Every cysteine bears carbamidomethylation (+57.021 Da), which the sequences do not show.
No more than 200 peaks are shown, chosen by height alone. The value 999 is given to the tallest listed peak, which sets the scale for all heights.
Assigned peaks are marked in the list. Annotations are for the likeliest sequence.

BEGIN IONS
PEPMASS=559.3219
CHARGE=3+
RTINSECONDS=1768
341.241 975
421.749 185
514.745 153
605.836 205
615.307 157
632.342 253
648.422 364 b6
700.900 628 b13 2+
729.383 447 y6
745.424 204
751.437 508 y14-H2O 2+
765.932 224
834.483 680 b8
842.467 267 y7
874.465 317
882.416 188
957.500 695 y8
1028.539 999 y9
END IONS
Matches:
#1 RALPPLADLARPEEK: fairly confident
Modified residues: none; Chemical formula: C74H126N22O22; Precursor mass error: +1.3 ppm; Order not shown by the fragments: R1-L6, A10-E13, E14-K15

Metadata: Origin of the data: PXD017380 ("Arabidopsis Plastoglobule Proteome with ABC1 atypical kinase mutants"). Taxonomy: Arabidopsis thaliana. Sample details: strain: Col-0; time: 2.5 weeks growth; medium: soil, 16 hour photoperiod. The proteins were cleaved with trypsin. Data acquired on Q Exactive.